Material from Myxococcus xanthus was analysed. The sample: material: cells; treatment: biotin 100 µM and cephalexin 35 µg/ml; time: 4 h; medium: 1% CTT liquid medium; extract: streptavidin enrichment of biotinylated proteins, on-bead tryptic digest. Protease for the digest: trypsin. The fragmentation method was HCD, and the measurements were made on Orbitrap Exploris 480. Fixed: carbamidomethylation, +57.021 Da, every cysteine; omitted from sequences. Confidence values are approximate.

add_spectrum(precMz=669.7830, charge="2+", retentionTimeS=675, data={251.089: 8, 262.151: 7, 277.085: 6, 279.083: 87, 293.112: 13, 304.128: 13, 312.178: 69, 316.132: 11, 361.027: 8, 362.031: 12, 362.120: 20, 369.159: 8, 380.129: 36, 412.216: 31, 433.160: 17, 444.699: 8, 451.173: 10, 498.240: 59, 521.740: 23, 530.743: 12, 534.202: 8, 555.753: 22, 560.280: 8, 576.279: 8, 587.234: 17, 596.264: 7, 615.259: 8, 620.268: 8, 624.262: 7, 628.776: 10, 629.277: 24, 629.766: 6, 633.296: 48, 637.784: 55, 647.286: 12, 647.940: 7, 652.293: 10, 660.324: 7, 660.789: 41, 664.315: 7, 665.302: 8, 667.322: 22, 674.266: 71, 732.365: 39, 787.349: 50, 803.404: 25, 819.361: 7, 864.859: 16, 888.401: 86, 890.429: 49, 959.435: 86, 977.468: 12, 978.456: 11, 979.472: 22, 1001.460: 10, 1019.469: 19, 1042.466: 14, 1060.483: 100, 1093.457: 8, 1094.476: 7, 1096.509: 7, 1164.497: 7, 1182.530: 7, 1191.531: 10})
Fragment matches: 251.09 = a2, 279.08 = b2, 312.18 = y2, 316.13 = b3-CH4SO, 362.12 = b3-H2O, 380.13 = b3, 433.16 = b4-H2O, 444.70 = y7²⁺, 451.17 = b4, 521.74 = y9-H2O²⁺, 530.74 = y9²⁺, 534.20 = b5-H2O, 587.23 = y4, 596.26 = y10²⁺, 637.78 = precursor-CH4SO²⁺, 647.29 = b6-H2O, 665.30 = b6, 674.27 = y5, 787.35 = y6, 888.40 = y7, 959.44 = y8, 1042.47 = y9-H2O, 1060.48 = y9, 1191.53 = y10
Likeliest peptide: M(ox)MTATLSCDHR (0.95)
Modifications: oxidation on M1
Molecular formula: C51H87N17O19S3
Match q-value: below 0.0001
Precursor neutral mass: 1337.551 Da